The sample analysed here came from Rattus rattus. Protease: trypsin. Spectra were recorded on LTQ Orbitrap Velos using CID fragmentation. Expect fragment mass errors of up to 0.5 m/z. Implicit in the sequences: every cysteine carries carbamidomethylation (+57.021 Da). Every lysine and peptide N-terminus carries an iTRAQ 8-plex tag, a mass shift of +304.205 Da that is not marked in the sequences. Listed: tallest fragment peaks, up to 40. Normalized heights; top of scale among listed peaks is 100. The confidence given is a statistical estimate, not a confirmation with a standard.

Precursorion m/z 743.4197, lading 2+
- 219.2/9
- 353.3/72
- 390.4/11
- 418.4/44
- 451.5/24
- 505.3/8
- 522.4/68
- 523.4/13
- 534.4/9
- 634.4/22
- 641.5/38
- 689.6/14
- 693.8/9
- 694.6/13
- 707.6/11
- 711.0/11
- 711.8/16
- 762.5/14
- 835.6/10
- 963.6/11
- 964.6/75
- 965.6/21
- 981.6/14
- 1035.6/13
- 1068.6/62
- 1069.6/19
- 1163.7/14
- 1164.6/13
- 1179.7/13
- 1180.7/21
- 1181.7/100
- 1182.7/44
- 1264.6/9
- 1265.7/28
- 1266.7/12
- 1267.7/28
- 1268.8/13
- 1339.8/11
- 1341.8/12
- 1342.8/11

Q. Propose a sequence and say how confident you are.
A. ISEQSDAK
Confidence: 99%

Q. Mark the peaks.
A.
b6: 964.6
y2: 522.4
y7: 1068.6
b1: 418.4
y1: 451.5
b3: 634.4
b6 13C: 965.6
y7 13C: 1069.6
b4: 762.5
y6: 981.6
b7: 1035.6
y2 13C: 523.4
y6-H2O: 963.6
a1: 390.4
y5-NH3: 835.6
b2: 505.3

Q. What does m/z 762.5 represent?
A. The ion at m/z 762.5 is b4, corresponding to the first 4 residues (ISEQ), charge 1+.